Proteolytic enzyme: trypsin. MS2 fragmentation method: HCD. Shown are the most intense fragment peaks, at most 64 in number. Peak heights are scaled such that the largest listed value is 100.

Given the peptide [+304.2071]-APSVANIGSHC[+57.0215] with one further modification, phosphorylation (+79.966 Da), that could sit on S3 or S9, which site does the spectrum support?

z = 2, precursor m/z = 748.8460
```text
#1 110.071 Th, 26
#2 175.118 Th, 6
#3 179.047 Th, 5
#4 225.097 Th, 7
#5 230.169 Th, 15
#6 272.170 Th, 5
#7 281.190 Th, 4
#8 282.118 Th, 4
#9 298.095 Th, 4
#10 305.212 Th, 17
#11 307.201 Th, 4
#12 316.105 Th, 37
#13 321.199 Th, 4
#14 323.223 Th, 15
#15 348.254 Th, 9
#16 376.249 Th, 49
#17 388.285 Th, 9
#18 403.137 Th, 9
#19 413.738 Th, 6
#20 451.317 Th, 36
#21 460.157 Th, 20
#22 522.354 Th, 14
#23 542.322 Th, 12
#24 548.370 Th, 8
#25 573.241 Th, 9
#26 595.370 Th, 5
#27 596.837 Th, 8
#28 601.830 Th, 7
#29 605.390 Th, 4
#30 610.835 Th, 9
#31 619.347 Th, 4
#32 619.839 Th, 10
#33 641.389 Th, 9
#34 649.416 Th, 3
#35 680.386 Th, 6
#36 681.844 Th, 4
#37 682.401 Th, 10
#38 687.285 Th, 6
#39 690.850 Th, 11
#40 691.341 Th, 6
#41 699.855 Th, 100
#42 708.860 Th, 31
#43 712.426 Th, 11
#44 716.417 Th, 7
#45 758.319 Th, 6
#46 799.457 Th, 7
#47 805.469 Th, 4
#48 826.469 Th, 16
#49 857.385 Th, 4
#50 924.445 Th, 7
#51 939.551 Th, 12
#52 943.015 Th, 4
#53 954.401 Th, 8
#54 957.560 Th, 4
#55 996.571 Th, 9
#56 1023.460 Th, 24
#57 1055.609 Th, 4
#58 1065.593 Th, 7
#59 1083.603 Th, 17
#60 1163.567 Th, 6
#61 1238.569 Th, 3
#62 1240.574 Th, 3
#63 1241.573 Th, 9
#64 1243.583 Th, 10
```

The evidence from y3 at 403.137, y4 at 460.157 and y5 at 573.241 fits S3 and not S9. The position is S3, as in [+304.2071]-APS[+79.9663]VANIGSHC[+57.0215].

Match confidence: 0.99
Assignments:
- 110.071: Imm-H
- 179.047: y1
- 225.097: internal SH
- 282.118: internal GSH
- 298.095: y2-H2O
- 305.212: tag ion
- 316.105: y2
- 348.254: a1
- 376.249: b1
- 403.137: y3
- 460.157: y4
- 542.322: b3-H3PO4
- 573.241: y5
- 610.835: b10-H3PO4²⁺
- 641.389: b4-H3PO4
- 687.285: y6
- 699.855: precursor-H3PO4²⁺
- 712.426: b5-H3PO4
- 758.319: y7
- 826.469: b6-H3PO4
- 857.385: y8
- 924.445: b6
- 939.551: b7-H3PO4
- 996.571: b8-H3PO4
- 1023.460: y10-H3PO4
- 1083.603: b9-H3PO4
- 1163.567: b9-H2O